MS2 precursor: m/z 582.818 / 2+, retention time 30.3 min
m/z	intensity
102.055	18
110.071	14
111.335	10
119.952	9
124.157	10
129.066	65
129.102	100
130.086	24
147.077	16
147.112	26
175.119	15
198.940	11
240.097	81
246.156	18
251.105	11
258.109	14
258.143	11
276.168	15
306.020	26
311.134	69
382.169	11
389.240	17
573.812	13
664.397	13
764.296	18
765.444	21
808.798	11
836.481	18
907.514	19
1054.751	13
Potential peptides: {"EQAATFKLEK": "firm"}
Mods: none | Elemental formula: C52H85N13O17 | Theoretical neutral mass: 1163.6186 Da | Matched intensity: 66% | Bonds covered: 6 of 9 | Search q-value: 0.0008 | Protein: ATP-dependent RNA helicase DHX29 (DHX29, Q7Z478) | Residues: 276-285 | Neutral mass: 1163.621 Da
Fragment assignments:
  102.055 a1
  129.102 y1-H2O
  130.086 y1-NH3
  147.112 y1
  240.097 b2-H2O
  258.109 b2
  258.143 y2-H2O
  276.168 internal-FK
  311.134 b3-H2O
  382.169 b4-H2O
  389.240 y3
  573.812 precursor-H2O²⁺
  664.397 y5
  765.444 y6
  836.481 y7
  907.514 y8

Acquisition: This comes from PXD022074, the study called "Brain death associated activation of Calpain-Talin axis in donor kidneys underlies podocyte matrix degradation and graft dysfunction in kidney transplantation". Source species: Homo sapiens. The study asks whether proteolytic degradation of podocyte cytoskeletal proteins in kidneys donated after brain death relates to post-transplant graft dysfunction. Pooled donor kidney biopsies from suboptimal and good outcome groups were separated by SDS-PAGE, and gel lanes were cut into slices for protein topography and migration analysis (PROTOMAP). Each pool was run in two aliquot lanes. Recorded for this sample: run type: fraction series; material: kidney cortex biopsy, pooled; fraction: gel slice 06. The digesting enzyme was trypsin. Data were collected on Q Exactive HF.